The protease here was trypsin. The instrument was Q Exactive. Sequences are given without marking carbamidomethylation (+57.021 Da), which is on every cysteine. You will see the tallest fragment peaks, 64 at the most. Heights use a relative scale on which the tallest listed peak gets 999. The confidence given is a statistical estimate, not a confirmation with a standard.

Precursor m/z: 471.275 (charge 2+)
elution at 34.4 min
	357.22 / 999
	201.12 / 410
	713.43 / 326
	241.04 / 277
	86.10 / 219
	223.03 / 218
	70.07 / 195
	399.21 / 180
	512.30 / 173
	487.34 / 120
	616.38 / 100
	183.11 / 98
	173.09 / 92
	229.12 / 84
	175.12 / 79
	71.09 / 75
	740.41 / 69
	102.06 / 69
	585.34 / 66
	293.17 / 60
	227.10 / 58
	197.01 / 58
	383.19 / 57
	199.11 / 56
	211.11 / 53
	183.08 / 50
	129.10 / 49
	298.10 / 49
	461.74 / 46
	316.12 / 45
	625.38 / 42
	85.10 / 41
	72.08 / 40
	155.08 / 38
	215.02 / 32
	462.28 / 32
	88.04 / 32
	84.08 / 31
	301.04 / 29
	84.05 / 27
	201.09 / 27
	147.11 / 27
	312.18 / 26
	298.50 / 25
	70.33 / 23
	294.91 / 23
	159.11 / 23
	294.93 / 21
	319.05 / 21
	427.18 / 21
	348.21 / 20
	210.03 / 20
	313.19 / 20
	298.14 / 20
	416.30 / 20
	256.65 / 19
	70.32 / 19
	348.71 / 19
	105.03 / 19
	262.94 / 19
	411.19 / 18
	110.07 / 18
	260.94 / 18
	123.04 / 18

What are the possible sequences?
EVPEAIRK - 0.99

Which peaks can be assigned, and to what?
70.07 immonium P, 72.08 immonium V, 84.05 immonium E-H2O, 84.08 immonium K-NH3, 86.10 immonium L/I, 102.06 a1, 129.10 y1-H2O, 147.11 y1, 199.11 internal PE-CO, 201.12 a2, 211.11 b2-H2O, 227.10 internal PE, 229.12 b2, 298.14 internal PEA, 348.21 y6-H2O++, 348.71 y6-NH3++, 357.22 y6++, 416.30 y3, 487.34 y4, 616.38 y5, 713.43 y6
Likely co-fragmented peptide: EADIISHR, charge 2, m/z 470.75; its peaks: 175.12 y1, 201.09 b2, 312.18 y2, 316.12 b3, 399.21 y3, 512.30 y4, 625.38 y5, 740.41 y6